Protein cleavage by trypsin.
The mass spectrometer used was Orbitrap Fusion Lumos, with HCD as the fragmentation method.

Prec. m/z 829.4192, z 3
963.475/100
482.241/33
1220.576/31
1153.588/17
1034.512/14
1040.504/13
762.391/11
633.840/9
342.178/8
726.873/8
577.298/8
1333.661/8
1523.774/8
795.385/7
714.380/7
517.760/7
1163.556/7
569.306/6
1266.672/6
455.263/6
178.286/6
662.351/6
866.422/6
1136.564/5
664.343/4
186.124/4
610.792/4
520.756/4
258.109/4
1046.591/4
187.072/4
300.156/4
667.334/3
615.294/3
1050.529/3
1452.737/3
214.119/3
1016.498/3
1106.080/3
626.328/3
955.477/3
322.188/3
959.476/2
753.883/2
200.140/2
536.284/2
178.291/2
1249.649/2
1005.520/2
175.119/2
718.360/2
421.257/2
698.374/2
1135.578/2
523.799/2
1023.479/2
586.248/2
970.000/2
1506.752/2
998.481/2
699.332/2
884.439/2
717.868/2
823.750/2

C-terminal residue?
Arginine, i.e. R.

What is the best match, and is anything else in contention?
NVQLNGPTTDIIGEAPAMQDVFR
Match probability: 99%
Next best: none close

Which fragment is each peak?
175.119 is y1 +R, 322.188 is y2 +F, 421.257 is y3 +V, 536.284 is y4 +D, 664.343 is y5 +Q, 795.385 is y6 +M, 866.422 is y7 +A, 963.475 is y8 +P, 482.241 is y8++, 1034.512 is y9 +A, 517.760 is y9++, 1163.556 is y10 +E, 1220.576 is y11 +G, 610.792 is y11++, 1333.661 is y12 +I, 667.334 is y12++, 959.476 is y18++, 1016.498 is y19++ +N, 214.119 is b2 +NV, 342.178 is b3 +Q, 455.263 is b4 +L, 569.306 is b5 +N, 626.328 is b6 +G, 1040.504 is b10, 1153.588 is b11 +I, 1266.672 is b12 +I, 1452.737 is b14 +GE, 1523.774 is b15 +A, 1023.479 is b10-NH3, 1135.578 is b11-H2O, 1136.564 is b11-NH3, 1249.649 is b12-NH3, 1506.752 is b15-NH3, 186.124 is a2, 823.750 is p-NH3+++, 187.072 is internal GE, 258.109 is internal GEA, 300.156 is internal PTT